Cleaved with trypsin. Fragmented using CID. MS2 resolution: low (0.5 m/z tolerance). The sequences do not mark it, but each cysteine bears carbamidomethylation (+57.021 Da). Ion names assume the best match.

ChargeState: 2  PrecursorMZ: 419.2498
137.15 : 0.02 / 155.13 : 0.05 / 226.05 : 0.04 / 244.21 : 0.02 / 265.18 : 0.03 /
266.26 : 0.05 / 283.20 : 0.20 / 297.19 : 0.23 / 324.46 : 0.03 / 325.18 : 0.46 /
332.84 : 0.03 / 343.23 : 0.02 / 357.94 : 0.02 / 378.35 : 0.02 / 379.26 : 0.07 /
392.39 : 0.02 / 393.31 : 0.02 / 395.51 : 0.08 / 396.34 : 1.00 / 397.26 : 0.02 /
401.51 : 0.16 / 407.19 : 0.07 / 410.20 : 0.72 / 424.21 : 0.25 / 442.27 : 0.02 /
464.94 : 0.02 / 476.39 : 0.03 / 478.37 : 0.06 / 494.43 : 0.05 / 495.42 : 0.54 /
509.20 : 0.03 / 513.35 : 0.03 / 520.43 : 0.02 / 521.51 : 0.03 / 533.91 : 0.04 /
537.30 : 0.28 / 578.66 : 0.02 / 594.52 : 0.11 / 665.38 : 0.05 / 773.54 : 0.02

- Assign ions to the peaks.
  155.13 y1+ +K[Label:13C(6)15N(2)], 283.20 y2+ +Q, 396.34 y3+ +L, 495.42 y4+ +V, 594.52 y5+ +V, 244.21 b2+ +EN, 343.23 b3+ +V, 442.27 b4+ +V, 137.15 y1-H2O+, 265.18 y2-H2O+, 266.26 y2-NH3+, 378.35 y3-H2O+, 379.26 y3-NH3+, 478.37 y4-NH3+, 226.05 b2-H2O+, 325.18 b3-H2O+, 424.21 b4-H2O+, 537.30 b5-H2O+, 665.38 b6-H2O+, 410.20 prec-H2O++, 397.26 y3+ isotope

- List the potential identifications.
  ENVVLQK[Label:13C(6)15N(2)]
Probability: 0.99